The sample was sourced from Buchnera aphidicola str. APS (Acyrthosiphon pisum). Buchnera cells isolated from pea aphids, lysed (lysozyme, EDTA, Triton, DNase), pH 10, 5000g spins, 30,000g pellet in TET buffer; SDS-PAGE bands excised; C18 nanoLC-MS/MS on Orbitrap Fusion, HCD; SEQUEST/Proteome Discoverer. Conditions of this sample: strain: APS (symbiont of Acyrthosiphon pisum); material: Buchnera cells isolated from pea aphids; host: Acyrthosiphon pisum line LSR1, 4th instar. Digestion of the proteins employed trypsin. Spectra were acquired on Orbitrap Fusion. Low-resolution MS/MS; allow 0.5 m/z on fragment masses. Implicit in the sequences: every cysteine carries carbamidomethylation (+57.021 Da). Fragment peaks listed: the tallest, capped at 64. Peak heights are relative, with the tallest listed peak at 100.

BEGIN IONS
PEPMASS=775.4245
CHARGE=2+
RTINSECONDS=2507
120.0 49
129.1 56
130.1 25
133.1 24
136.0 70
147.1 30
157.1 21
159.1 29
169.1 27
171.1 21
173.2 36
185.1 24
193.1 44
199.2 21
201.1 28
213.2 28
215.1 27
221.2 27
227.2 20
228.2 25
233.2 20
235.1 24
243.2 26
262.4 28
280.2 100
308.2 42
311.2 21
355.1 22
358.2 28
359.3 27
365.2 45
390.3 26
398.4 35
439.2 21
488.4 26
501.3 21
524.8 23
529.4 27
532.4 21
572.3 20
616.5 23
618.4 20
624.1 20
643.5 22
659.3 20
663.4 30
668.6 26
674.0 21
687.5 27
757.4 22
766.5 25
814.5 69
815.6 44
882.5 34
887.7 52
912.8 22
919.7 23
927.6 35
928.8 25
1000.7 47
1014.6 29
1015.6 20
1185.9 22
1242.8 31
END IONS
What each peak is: 147.1 is y1 | 359.3 is y3 | 616.5 is y6 | 687.5 is y7 | 887.7 is y9 | 1000.7 is y10 | 1185.9 is y12 | 1242.8 is y13 | 308.2 is b2 | 365.2 is b3 | 663.4 is b6 | 129.1 is y1-H2O | 228.2 is y2-H2O | 133.1 is a1 | 280.2 is a2 | 766.5 is p-H2O 2+ | 120.0 is Imm-F
Proposed sequence: CFGGQLISAGSIIVK
Chance of being right: 0.99
Mods: only the fixed ones
Elemental formula: C69H116N18O20S
Mass error: +0.7 ppm
From protein: Large ribosomal subunit protein bL27 (rpmA, P57468)
Residues the ladder does not order: C1-F2, G4-Q5, I7-S8, G10-I12, I13-V14